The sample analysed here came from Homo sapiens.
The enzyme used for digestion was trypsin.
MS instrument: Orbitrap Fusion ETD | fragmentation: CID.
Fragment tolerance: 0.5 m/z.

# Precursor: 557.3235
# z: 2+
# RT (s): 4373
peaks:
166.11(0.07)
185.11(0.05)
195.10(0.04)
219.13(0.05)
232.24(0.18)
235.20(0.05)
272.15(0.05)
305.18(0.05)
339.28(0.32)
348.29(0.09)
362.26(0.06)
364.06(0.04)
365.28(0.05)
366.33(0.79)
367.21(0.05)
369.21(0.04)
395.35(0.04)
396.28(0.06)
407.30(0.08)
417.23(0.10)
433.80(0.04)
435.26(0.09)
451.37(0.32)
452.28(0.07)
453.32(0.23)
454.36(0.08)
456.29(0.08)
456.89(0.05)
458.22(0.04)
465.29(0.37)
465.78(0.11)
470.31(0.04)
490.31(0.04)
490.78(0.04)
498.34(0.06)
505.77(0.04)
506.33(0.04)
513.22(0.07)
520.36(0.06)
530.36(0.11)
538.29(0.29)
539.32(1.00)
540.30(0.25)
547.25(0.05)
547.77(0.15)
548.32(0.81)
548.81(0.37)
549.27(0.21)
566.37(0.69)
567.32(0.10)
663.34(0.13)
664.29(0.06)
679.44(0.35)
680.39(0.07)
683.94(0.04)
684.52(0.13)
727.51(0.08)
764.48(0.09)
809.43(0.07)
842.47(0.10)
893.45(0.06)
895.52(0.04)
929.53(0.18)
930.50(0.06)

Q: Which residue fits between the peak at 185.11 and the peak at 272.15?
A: Gap 87.04: serine (S), residue mass 87.03.

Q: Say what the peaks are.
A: 451.37 (y1) | 566.37 (y2) | 679.44 (y3) | 842.47 (y4) | 929.53 (y5) | 465.29 (y5^2+) | 185.11 (b2) | 272.15 (b3) | 435.26 (b4) | 663.34 (b6) | 456.29 (y5-H2O^2+) | 417.23 (b4-H2O) | 530.36 (b5-H2O) | 520.36 (a5) | 548.81 (parent-H2O^2+) | 452.28 (y1 isotope) | 567.32 (y2 isotope) | 664.29 (b6 isotope) | 680.39 (y3 isotope) | 930.50 (y5 isotope)

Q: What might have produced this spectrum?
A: LASYLDK[iTRAQ8plex]
Confidence in the match: firm, 98%

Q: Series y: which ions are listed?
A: y1, y2, y3, y4 and y5.